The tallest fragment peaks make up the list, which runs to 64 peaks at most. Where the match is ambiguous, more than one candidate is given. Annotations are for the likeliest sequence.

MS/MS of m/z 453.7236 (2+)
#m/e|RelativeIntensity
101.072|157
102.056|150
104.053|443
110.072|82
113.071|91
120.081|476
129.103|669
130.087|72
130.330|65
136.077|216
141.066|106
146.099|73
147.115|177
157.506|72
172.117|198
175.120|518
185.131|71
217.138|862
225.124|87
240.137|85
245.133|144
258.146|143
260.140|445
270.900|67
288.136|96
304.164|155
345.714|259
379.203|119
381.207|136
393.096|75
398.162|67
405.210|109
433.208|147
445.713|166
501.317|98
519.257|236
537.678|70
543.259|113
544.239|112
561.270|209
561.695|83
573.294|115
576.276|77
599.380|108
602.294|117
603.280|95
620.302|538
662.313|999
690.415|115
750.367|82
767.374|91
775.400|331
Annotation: y(1) +R = 175.120 | y(2) +E = 304.164 | y(3) +E = 433.208 | y(4) +Q = 561.270 | y(5) +T = 662.313 | y(6) +L = 775.400 | b(2) +ML = 245.133 | b(5) +TQE = 603.280 | y(4)-H2O = 543.259 | y(4)-NH3 = 544.239 | y(6)-H2O²⁺ = 379.203 | a(2) = 217.138 | imm(Q) = 101.072 | imm(E) = 102.056 | imm(M) = 104.053
Peptide: MLTQEER (secure)
Chemical formula: C36H63N11O14S; Monoisotopic mass: 905.4277 Da; Matched intensity: 44%; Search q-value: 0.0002; Protein match: L-galactonate transporter (DEACI_3354, A0A8S0Y419); Position in protein: 198-204; Organism: Acididesulfobacillus acetoxydans

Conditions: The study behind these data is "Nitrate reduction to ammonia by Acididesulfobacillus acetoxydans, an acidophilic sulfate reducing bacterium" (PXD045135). The sample was sourced from Acididesulfobacillus acetoxydans. The sample: strain: DSM 29876; material: cells; medium: anoxic basal medium with glycerol and yeast extract; time: mid-exponential phase; treatment: sulfate as electron acceptor (20 mM sulfate). enzyme=trypsin. Spectra were acquired by HCD fragmentation; the instrument was Orbitrap Exploris 480.